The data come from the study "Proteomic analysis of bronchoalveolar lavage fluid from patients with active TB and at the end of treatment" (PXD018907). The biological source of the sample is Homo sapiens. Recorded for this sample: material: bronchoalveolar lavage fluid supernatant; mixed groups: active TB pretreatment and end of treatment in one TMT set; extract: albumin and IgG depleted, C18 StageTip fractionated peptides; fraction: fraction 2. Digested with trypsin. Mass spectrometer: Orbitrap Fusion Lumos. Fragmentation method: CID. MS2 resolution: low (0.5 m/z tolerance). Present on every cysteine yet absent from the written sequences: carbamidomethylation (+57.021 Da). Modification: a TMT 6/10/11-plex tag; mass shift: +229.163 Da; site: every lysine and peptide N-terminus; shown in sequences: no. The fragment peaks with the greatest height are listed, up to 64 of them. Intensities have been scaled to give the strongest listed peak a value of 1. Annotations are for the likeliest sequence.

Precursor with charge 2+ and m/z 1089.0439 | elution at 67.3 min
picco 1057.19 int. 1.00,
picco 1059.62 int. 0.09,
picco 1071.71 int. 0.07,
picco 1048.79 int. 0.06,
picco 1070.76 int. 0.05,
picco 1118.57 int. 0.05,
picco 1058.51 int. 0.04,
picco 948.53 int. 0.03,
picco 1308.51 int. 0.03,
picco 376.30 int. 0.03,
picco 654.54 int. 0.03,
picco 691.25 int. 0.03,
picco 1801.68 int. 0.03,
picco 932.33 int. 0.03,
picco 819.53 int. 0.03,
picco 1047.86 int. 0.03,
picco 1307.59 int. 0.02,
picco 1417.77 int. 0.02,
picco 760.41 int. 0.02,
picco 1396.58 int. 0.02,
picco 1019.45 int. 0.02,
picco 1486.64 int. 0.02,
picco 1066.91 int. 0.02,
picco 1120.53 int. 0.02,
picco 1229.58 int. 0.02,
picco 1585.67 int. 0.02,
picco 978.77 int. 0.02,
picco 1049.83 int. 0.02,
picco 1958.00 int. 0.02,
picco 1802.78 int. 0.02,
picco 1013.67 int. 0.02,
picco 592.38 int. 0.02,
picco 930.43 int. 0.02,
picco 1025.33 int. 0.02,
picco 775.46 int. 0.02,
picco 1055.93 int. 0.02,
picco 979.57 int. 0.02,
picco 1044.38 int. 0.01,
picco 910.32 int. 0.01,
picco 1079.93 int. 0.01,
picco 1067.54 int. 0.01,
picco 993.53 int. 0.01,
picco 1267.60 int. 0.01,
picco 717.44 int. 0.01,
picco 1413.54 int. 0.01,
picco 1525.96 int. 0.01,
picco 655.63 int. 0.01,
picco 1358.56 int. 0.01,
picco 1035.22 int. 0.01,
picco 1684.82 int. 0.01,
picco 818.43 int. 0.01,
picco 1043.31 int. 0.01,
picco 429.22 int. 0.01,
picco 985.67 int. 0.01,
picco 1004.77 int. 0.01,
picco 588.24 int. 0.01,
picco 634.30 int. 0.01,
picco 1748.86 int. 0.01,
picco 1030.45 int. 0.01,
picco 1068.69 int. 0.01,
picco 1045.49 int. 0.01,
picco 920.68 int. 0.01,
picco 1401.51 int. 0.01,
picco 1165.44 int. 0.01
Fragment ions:
376.30  y1 +K
1057.19  y6
691.25  b4
819.53  b5 +Q
948.53  b6 +E
1801.68  b13
1802.78  b13+i
Peptide call: AQYVQEATFEEM[+15.9949]EK
P(correct): 0.99
Modified residues: oxidation on M12; Chemical formula: C90[13C]8H151N19[15N]2O32S; Monoisotopic mass: 2176.0764 Da; Precursor error: -1.4 ppm; Protein match: Afamin (AFM, P43652); Residues: 52-65; Peptide ends: one end was not made by the enzyme; Residues the ladder does not order: A1-V4, A7-T8, F9-E13